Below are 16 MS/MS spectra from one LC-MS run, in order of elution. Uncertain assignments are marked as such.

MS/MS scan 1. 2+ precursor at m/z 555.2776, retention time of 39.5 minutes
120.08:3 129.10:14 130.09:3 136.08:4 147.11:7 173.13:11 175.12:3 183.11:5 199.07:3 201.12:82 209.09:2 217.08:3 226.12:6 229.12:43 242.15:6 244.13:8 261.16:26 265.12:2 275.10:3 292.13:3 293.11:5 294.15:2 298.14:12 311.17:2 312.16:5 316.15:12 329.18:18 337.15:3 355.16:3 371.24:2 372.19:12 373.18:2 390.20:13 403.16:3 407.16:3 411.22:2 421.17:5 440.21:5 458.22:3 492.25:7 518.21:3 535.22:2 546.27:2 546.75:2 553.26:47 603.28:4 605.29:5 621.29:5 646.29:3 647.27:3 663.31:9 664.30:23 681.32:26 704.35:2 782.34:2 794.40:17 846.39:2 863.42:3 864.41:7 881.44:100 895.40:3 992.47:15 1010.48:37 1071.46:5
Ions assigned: {"y1 +K": 147.11, "y2 +N": 261.16, "y3 +E": 390.20, "y4 +Y": 553.26, "y5 +Q": 681.32, "y6 +L": 794.40, "y7 +S": 881.44, "y8 +E": 1010.48, "b2 +VE": 229.12, "b3 +S": 316.15, "y1-H2O": 129.10, "y1-NH3": 130.09, "y2-NH3": 244.13, "y3-H2O": 372.19, "y5-H2O": 663.31, "y5-NH3": 664.30, "y7-H2O": 863.42, "y7-NH3": 864.41, "y8-H2O": 992.47, "b3-H2O": 298.14, "b4-H2O": 411.22, "a2": 201.12, "precursor-H2O^2+": 546.27, "internal ES-H2O": 199.07, "internal ES": 217.08, "internal LQ": 242.15, "internal YE-CO": 265.12, "internal YE-H2O": 275.10, "internal QY": 292.13, "internal YE": 293.11, "internal SLQ-H2O": 311.17, "internal SLQ": 329.18, "internal QYE-H2O": 403.16, "internal YEN": 407.16, "internal QYE": 421.17, "internal ESLQ": 458.22, "internal SLQY": 492.25, "Y immonium": 136.08}
Likeliest peptide: VESLQYENK (0.99)
PTMs: none
Theoretical neutral mass: 1108.5401 Da
Bonds covered: 8 of 8

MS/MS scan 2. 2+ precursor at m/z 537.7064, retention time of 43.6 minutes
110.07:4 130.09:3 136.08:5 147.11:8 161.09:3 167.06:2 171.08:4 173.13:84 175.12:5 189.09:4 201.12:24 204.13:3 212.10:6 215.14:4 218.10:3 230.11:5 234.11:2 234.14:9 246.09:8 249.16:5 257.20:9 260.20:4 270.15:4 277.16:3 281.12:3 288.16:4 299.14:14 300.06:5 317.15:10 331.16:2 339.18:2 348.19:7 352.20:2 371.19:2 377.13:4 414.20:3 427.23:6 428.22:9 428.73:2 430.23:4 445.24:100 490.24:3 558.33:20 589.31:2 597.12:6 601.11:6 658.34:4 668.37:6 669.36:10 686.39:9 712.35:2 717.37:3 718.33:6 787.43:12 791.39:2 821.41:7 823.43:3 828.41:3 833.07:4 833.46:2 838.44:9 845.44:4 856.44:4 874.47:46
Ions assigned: {"y2 +SQ": 234.11, "b2 +YI": 277.16, "y3-CH4SO": 317.15, "a2": 249.16, "Y immonium": 136.08}
Likeliest peptide: YIC[Carbamidomethyl]C[Carbamidomethyl]PM[Oxidation]SQ (0.85); or anything else (0.15)
PTMs: carbamidomethylation on C3, carbamidomethylation on C4 and oxidation on M6
Theoretical neutral mass: 1073.3980 Da
Bonds covered: 2 of 7
Probable second peptide in the scan: SLSTQIPNSK/2 at m/z 537.79, with y1 147.11, b2 201.12, y2 234.14, b3 288.16, y3 348.19, y4 445.24, y5 558.33, y6 686.39, y7 787.43, y8 874.47

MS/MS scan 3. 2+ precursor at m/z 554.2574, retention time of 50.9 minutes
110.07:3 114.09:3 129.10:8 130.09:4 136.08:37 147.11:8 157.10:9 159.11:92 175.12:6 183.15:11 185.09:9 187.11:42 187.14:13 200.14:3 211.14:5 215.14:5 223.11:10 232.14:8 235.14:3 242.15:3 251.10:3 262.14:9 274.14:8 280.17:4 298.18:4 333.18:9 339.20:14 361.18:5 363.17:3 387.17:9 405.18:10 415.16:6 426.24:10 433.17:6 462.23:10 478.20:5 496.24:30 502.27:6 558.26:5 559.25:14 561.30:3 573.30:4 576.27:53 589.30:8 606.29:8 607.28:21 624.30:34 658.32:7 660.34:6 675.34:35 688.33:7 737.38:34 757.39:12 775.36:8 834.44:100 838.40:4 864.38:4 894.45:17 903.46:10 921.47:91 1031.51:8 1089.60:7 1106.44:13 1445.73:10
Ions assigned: {"y1 +R": 175.12, "y2 +G": 232.14, "y3 +E": 361.18, "y4 +T": 462.23, "y5 +N": 576.27, "y6 +V": 675.34, "y7 +Y": 838.40, "b4": 433.17, "y5-H2O": 558.26, "y5-NH3": 559.25, "y6-NH3": 658.32, "b4-H2O": 415.16, "a4": 405.18, "Y immonium": 136.08}
Likeliest peptide: [Gln->pyro-Glu]-QASYVNTEGR (0.99)
PTMs: cyclisation to pyroglutamate on the N-terminus
Theoretical neutral mass: 1106.4993 Da
Bonds covered: 7 of 9
Probable second peptide in the scan: SVSPIQYADK/2 at m/z 554.29, with y1 147.11, b2 187.11, y2 262.14, b3 274.14, y3 333.18, y4 496.24, y5 624.30, y6 737.38, y7 834.44, y8 921.47

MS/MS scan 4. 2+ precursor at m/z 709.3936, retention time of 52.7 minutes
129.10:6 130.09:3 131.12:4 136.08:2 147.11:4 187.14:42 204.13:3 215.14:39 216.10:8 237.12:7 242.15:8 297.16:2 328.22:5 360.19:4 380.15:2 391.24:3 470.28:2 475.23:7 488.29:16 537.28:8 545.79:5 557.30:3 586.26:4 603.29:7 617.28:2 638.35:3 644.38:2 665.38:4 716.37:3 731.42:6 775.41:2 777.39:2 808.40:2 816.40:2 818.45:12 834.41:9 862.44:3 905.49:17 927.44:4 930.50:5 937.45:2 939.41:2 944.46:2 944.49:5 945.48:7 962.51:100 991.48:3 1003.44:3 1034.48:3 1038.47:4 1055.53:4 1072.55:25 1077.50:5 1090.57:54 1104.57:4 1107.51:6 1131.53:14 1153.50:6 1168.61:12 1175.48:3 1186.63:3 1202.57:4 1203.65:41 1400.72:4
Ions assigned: {"y1 +K": 147.11, "y3 +PF": 391.24, "y4 +P": 488.29, "y6 +SR": 731.42, "y7 +S": 818.45, "y8 +S": 905.49, "y9 +G": 962.51, "y10 +Q": 1090.57, "y10^2+": 545.79, "y11 +L": 1203.65, "b2 +TL": 215.14, "b3 +L": 328.22, "b9": 930.50, "y1-H2O": 129.10, "y1-NH3": 130.09, "y4-H2O": 470.28, "y9-NH3": 945.48, "y10-H2O": 1072.55, "y10-NH3^2+": 537.28, "y11-NH3": 1186.63, "a2": 187.14, "internal LQ": 242.15}
Likeliest peptide: TLLQGSSSRPPFK (0.99)
PTMs: none
Theoretical neutral mass: 1416.7725 Da
Bonds covered: 9 of 12

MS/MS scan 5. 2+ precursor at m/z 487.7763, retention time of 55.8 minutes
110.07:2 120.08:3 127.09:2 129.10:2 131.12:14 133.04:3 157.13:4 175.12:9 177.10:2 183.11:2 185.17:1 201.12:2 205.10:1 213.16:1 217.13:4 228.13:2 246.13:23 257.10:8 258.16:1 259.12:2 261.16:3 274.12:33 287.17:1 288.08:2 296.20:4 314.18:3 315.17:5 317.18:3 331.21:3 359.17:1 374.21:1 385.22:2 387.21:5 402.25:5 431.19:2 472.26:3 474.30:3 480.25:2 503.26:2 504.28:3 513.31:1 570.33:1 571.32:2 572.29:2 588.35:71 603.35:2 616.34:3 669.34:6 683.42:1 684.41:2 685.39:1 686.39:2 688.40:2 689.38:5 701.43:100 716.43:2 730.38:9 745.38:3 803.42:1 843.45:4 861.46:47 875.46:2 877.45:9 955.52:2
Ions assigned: {"y1 +R": 175.12, "y3 +GV": 331.21, "y4 +A": 402.25, "y6 +VS": 588.35, "y7 +I": 701.43, "y8 +C[Carbamidomethyl]": 861.46, "b2 +IC[Carbamidomethyl]": 274.12, "b3 +I": 387.21, "y3-NH3": 314.18, "y4-NH3": 385.22, "y5-NH3": 472.26, "y6-H2O": 570.33, "y6-NH3": 571.32, "y7-H2O": 683.42, "y7-NH3": 684.41, "y8-H2O": 843.45, "a2": 246.13, "internal IV-CO": 185.17, "internal IV": 213.16, "internal AGV": 228.13, "internal VSAG": 315.17, "C(cam) immonium": 133.04}
Likeliest peptide: IC[Carbamidomethyl]IVSAGVR (0.99)
PTMs: carbamidomethylation on C2
Theoretical neutral mass: 973.5379 Da
Bonds covered: 6 of 8
Probable second peptide in the scan: DGDVDSVLR/2 at m/z 488.24, with b3 288.08, y4 474.30, y6 688.40, y7 803.42

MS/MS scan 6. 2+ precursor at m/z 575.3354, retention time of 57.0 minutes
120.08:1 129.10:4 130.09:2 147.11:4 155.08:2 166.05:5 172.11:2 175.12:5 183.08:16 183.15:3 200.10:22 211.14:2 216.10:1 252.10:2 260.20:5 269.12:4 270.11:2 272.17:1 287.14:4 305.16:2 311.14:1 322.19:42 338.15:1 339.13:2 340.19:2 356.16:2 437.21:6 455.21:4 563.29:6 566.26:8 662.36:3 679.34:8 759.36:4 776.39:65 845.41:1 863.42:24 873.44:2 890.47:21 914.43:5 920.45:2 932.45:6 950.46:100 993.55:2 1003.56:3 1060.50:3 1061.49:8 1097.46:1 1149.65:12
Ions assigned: {"y1 +K": 147.11, "y2 +L": 260.20, "y9": 993.55, "b5": 563.29, "b6 +V": 662.36, "b8 +LD": 890.47, "b9 +L": 1003.56, "y1-H2O": 129.10, "y1-NH3": 130.09, "b8-NH3": 873.44}
Likeliest peptide: RPPPDVLDLK (0.90)
PTMs: none
Theoretical neutral mass: 1148.6554 Da
Bonds covered: 5 of 9

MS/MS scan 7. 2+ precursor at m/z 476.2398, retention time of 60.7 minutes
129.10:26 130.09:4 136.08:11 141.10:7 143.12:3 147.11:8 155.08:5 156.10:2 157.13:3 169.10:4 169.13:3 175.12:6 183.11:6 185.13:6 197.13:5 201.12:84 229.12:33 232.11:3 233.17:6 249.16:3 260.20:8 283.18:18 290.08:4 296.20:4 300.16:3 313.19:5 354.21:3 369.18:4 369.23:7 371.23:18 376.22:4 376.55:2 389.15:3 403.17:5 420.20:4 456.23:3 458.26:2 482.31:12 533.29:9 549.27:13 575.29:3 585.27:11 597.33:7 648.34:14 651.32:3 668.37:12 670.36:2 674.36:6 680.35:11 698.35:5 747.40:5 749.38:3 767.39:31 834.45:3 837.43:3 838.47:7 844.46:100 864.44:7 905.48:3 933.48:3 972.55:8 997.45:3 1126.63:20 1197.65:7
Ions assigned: {"y1 +R": 175.12, "y3 +NM": 420.20, "y4 +I": 533.29, "y5 +F": 680.35, "y6 +S": 767.39, "y7 +P": 864.44, "y3-NH3": 403.17, "y6-H2O": 749.38}
Likeliest peptide: SPSFINMR (0.90)
PTMs: none
Theoretical neutral mass: 950.4644 Da
Bonds covered: 6 of 7
Probable second peptide in the scan: DLAPGKPVVC[Carbamidomethyl]ELK/3 at m/z 475.93, with y1 147.11, b2 229.12, y2 260.20, b3 300.16, y4 549.27, y5 648.34, y7 844.46, y8 972.55, y10 1126.63

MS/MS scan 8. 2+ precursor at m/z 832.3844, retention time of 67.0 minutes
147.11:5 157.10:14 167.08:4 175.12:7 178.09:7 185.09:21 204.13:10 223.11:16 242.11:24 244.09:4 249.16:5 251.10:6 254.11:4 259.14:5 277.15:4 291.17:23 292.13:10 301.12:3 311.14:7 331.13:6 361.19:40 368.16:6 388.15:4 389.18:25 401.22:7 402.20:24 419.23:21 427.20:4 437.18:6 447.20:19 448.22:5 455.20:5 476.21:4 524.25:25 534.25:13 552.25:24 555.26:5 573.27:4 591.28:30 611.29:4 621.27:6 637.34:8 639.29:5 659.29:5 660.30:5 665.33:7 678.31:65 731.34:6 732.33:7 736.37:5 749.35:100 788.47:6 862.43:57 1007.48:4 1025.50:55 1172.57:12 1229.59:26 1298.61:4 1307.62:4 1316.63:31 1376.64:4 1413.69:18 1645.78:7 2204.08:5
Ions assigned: {"y1 +K": 147.11, "y2 +G": 204.13, "y3 +S": 291.17, "y4 +Q": 419.23, "y5 +D": 534.25, "y6 +G": 591.28, "y7 +S": 678.31, "y8 +A": 749.35, "y9 +I": 862.43, "y10 +Y": 1025.50, "y11 +F": 1172.57, "y12 +G": 1229.59, "y13 +S": 1316.63, "y14 +P": 1413.69, "b2 +YS": 251.10, "b6": 639.29, "y4-H2O": 401.22, "y4-NH3": 402.20, "y6-H2O": 573.27, "y7-H2O": 660.30, "y8-H2O": 731.34, "y8-NH3": 732.33, "y10-H2O": 1007.48, "y13-H2O": 1298.61, "b6-H2O": 621.27, "a2": 223.11, "a6": 611.29, "internal SP-CO": 157.10, "internal SP-H2O": 167.08, "internal SP": 185.09, "internal PSG": 242.11, "internal DQ": 244.09, "internal YI-CO": 249.16, "internal YI": 277.15, "internal SGF": 292.13, "internal GDQ": 301.12, "internal FY": 311.14, "internal DQS": 331.13, "internal GFY": 368.16, "internal SGDQ": 388.15, "internal PSGF": 389.18, "internal SGFY": 455.20, "internal PSGFY": 552.25, "internal PSGFYI": 665.33}
Likeliest peptide: YSPSGFYIASGDQSGK (0.99)
PTMs: none
Theoretical neutral mass: 1662.7526 Da
Bonds covered: 14 of 15

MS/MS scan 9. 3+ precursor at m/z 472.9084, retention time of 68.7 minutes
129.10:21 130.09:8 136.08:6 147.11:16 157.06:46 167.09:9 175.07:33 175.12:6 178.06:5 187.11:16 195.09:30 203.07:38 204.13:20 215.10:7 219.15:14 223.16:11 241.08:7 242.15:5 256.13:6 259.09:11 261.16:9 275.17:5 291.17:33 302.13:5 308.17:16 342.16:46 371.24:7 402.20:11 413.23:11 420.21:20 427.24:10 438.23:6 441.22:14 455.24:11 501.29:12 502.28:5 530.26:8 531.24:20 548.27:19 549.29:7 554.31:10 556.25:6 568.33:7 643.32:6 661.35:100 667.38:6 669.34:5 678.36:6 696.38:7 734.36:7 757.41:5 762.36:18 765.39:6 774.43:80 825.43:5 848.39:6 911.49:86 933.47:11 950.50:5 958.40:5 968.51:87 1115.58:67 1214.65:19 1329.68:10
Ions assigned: {"y1 +K": 147.11, "y2 +G": 204.13, "y3 +S": 291.17, "y4 +E": 420.21, "y5 +Q": 548.27, "y6 +L": 661.35, "y7 +I": 774.43, "y8 +H": 911.49, "y9 +G": 968.51, "y10 +F": 1115.58, "y11 +V": 1214.65, "y12 +D": 1329.68, "b2 +SD": 203.07, "b3 +V": 302.13, "y1-H2O": 129.10, "y1-NH3": 130.09, "y2-NH3": 187.11, "y4-H2O": 402.20, "y5-H2O": 530.26, "y5-NH3": 531.24, "y7-NH3": 757.41, "y9-H2O": 950.50, "y10-H2O^2+": 549.29, "a2": 175.07, "internal GH-CO": 167.09, "internal GH": 195.09, "internal DV": 215.10, "internal LQ": 242.15, "internal GHI": 308.17, "internal FGH": 342.16, "internal VFGH": 441.22, "internal FGHI": 455.24}
Likeliest peptide: SDVFGHILQESGK (0.99)
PTMs: none
Theoretical neutral mass: 1415.7045 Da
Bonds covered: 12 of 12

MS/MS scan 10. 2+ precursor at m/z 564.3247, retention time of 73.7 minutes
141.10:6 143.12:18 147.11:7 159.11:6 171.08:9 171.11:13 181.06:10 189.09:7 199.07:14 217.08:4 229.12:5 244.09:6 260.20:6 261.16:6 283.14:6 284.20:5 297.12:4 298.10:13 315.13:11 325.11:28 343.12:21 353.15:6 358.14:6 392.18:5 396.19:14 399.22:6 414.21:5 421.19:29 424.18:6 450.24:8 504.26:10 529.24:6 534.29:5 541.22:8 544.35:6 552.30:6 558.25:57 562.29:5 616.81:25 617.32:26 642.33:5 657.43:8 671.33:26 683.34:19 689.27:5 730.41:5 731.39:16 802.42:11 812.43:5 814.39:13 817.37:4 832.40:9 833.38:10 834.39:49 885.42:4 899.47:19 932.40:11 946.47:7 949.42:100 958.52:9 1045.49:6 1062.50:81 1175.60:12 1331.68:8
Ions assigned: {"y1 +K": 147.11, "y2 +L": 260.20, "y5 +GQV": 544.35, "y6 +I": 657.43, "b2 +NE": 244.09, "b3 +N": 358.14}
Likeliest peptide: NENIIGQVLK (0.90)
PTMs: none
Theoretical neutral mass: 1126.6346 Da
Bonds covered: 6 of 9
Probable second peptide in the scan: ESGSVGLLDYIHC[Carbamidomethyl]NK/3 at m/z 564.61, with b2 217.08, y2 261.16, y3 421.19, y4 558.25, y5 671.33, y6 834.39, y7 949.42, y8 1062.50, y9 1175.60, y11 1331.68

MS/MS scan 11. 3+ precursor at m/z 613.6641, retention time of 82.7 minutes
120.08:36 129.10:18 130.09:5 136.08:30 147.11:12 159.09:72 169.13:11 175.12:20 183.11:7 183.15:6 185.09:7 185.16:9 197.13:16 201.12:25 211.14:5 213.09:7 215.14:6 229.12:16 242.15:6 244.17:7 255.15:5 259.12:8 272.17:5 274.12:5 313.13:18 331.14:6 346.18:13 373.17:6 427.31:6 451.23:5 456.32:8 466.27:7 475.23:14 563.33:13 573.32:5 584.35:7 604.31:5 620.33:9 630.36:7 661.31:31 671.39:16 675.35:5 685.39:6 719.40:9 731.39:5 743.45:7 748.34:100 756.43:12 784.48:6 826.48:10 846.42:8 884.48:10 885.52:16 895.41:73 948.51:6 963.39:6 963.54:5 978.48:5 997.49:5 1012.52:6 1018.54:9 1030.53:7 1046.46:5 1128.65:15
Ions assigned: {"y1 +R": 175.12, "y5": 630.36, "y6 +I": 743.45, "b2 +QL": 242.15, "y7-CH4SO": 826.48, "y8-CH4SO": 963.54}
Likeliest peptide: QLENLLTHM[Oxidation]IEVINR (0.60); or anything else (0.40)
Probable second peptide in the scan: GSWFSWENGR/2 at m/z 613.27, with b3 331.14, y3 346.18, y4 475.23, y5 661.31

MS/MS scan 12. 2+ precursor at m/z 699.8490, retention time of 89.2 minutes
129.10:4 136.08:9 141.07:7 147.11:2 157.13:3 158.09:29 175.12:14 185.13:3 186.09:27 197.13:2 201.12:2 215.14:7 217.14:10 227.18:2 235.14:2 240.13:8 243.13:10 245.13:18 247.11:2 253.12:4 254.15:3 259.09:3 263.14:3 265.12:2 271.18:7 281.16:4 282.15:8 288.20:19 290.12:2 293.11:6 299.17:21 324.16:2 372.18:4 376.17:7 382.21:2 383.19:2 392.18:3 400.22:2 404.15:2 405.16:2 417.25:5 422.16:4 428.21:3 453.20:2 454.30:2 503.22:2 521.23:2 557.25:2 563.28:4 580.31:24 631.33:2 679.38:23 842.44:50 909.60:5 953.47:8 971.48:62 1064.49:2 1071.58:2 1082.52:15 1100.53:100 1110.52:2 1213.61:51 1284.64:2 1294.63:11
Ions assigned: {"y1 +R": 175.12, "y2 +L": 288.20, "y3 +E": 417.25, "y4 +Y": 580.31, "y5 +V": 679.38, "y6 +Y": 842.44, "y7 +E": 971.48, "y8 +E": 1100.53, "y9 +L": 1213.61, "y10 +A": 1284.64, "b2 +NA": 186.09, "b3 +L": 299.17, "b4 +E": 428.21, "b5 +E": 557.25, "y3-NH3": 400.22, "y4-NH3": 563.28, "y7-H2O": 953.47, "y8-H2O": 1082.52, "b3-H2O": 281.16, "b3-NH3": 282.15, "a2": 158.09, "a3": 271.18, "internal AL-CO": 157.13, "internal AL": 185.13, "internal LE-CO": 215.14, "internal YV-CO": 235.14, "internal LE": 243.13, "internal EE": 259.09, "internal YV": 263.14, "internal EY-CO": 265.12, "internal EY": 293.11, "internal LEE": 372.18, "internal EYV": 392.18, "internal EEY-H2O": 404.15, "internal EEY": 422.16, "internal EEYV": 521.23, "Y immonium": 136.08}
Likeliest peptide: NALEEYVYELR (0.99)
PTMs: none
Theoretical neutral mass: 1397.6827 Da
Bonds covered: 10 of 10

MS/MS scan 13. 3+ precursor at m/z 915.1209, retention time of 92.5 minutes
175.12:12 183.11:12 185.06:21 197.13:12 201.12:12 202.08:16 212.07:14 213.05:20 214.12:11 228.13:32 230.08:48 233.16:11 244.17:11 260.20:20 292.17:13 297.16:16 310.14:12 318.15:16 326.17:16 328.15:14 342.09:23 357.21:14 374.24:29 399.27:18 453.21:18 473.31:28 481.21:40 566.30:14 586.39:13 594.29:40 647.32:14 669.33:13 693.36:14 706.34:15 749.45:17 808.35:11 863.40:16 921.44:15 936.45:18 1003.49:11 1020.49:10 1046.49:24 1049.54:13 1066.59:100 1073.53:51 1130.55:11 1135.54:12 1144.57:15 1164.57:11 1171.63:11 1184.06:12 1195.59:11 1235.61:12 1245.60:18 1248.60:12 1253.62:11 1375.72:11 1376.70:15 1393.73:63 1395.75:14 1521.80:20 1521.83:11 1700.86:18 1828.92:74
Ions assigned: {"y2 +LK": 260.20, "y3 +N": 374.24, "y4 +V": 473.31, "y5 +I": 586.39, "y9": 1066.59, "y12 +PTE": 1393.73, "y13 +K": 1521.83, "b2 +DN": 230.08, "y3-NH3": 357.21, "y12-H2O": 1375.72, "y12-NH3": 1376.70, "b2-H2O": 212.07, "b2-NH3": 213.05, "b3-NH3": 342.09, "a2": 202.08, "internal PTE-H2O": 310.14, "internal PGY": 318.15, "internal PTE": 328.15, "internal PGYY": 481.21, "internal PGYYI": 594.29, "internal PGYYIV": 693.36}
Likeliest peptide: DNEDGTLNISYKPTEPGYYIVNLK (0.90)
PTMs: none
Theoretical neutral mass: 2742.3388 Da
Bonds covered: 8 of 23

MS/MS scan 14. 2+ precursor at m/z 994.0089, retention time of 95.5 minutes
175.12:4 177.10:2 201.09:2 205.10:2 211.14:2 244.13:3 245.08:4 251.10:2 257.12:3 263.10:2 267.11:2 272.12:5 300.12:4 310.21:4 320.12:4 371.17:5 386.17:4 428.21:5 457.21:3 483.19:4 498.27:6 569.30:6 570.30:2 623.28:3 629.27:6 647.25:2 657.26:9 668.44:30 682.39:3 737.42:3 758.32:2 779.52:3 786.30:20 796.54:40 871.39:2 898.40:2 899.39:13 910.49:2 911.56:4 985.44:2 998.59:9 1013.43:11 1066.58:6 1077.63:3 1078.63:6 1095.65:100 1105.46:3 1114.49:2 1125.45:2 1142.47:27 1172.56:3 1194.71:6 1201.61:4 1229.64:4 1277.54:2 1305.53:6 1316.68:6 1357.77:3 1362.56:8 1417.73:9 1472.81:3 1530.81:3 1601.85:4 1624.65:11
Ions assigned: {"y4": 498.27, "y5 +A": 569.30, "y6 +I": 682.39, "y8 +EV": 910.49, "y10 +GV": 1066.58, "y11 +Y": 1229.64, "y12 +S": 1316.68, "y13 +T": 1417.73, "y14 +L": 1530.81, "y15 +A": 1601.85, "b3 +NAA": 257.12, "b4 +E": 386.17, "b5 +A": 457.21, "b6 +L": 570.30}
Likeliest peptide: NAAEALTSYGVEVIAHDVK (0.90)
PTMs: none
Theoretical neutral mass: 1986.0058 Da
Bonds covered: 11 of 18
Probable second peptide in the scan: DEFQHELNEYGFDYVPSDKPLVLAR/3 at m/z 994.48, with y1 175.12, b2 245.08, b5 657.26, y6 668.44, b6 786.30, y7 796.54, b7 899.39, y9 998.59, b8 1013.43, y10 1095.65, b9 1142.47, y11 1194.71, b10 1305.53, y12 1357.77, b11 1362.56, y13 1472.81, b13 1624.65

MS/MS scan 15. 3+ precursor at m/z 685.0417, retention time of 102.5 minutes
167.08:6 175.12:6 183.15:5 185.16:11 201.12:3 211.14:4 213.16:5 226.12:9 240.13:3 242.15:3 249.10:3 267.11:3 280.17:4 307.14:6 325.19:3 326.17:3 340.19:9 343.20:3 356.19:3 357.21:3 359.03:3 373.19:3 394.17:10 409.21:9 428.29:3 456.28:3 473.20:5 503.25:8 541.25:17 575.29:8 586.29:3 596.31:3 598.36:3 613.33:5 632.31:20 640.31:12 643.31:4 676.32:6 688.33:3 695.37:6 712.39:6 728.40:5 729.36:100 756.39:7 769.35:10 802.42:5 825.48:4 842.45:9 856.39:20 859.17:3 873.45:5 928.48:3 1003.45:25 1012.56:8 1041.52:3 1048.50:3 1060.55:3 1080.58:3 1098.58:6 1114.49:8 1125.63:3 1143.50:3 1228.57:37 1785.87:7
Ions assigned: {"y1 +R": 175.12, "y6": 575.29, "y7 +G": 632.31, "y8 +P": 729.36, "y9 +L": 842.45, "y11 +GL": 1012.56, "y12 +L": 1125.63, "b4": 343.20, "b5 +L": 456.28, "b9": 928.48, "b11 +LG": 1098.58, "b4-H2O": 325.19, "b11-H2O": 1080.58, "a5": 428.29, "internal ALG": 242.15, "internal PEV": 326.17, "internal LPE": 340.19, "internal PEVM[Oxidation]": 473.20, "internal PEVM[Oxidation]L": 586.29, "internal PEVM[Oxidation]LG": 643.31}
Likeliest peptide: TALGLPEVM[Oxidation]LGLLPGGGGTQR (0.99)
PTMs: oxidation on M9
Theoretical neutral mass: 2052.1038 Da
Bonds covered: 10 of 20
Probable second peptide in the scan: VIGSLQNLPQFSEVFSC[Carbamidomethyl]K/3 at m/z 685.02, with b2 213.16, y2 307.14, b4 357.21, y3 394.17, y4 541.25, b6 598.36, y5 640.31, y6 769.35, b8 825.48, y7 856.39, y8 1003.45, y10 1228.57

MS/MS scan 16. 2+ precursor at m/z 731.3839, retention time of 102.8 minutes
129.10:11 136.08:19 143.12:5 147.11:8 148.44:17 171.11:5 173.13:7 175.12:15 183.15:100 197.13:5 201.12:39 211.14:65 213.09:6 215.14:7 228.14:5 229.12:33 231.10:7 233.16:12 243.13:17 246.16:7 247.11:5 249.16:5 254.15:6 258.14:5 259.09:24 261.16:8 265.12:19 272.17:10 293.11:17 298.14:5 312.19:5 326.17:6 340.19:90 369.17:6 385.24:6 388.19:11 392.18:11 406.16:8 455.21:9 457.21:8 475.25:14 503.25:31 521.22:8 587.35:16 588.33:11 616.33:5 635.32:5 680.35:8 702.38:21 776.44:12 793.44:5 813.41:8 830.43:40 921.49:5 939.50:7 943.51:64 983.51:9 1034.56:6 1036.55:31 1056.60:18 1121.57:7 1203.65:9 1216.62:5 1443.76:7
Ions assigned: {"y1 +R": 175.12, "y2 +A": 246.16, "y5 +VLE": 587.35, "y6 +D": 702.38, "y7 +Q": 830.43, "y8 +L": 943.51, "y9 +I": 1056.60, "y10 +F": 1203.65, "b2 +EE": 259.09, "b3 +F": 406.16, "b10": 1216.62, "y7-NH3": 813.41, "a2": 231.10}
Likeliest peptide: EEFILQDVLEAR (0.99)
PTMs: none
Theoretical neutral mass: 1460.7511 Da
Bonds covered: 8 of 11

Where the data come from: Proteolysis: trypsin. The instrument in this experiment was Orbitrap Fusion Lumos.